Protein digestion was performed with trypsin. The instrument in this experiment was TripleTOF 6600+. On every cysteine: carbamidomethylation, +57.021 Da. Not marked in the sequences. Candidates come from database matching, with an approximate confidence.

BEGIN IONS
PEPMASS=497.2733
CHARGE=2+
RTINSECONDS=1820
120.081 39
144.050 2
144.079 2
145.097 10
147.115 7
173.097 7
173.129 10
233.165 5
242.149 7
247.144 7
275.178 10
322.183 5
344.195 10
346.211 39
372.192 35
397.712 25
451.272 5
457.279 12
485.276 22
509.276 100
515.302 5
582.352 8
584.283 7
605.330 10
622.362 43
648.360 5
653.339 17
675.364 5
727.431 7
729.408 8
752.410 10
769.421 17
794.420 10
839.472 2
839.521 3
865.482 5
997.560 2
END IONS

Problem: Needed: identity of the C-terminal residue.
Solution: That is lysine (K).

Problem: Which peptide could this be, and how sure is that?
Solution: [Gln->pyro-Glu]-QLFLYAQK
Chance of being right: 95%

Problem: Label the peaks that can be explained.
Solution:
imm(F): 120.081
y1: 147.115
y2: 275.178
a3: 344.195
y3: 346.211
b3: 372.192
b4: 485.276
y4: 509.276
y5-NH3: 605.330
y5: 622.362
y6-NH3: 752.410
y6: 769.421
y7-NH3: 865.482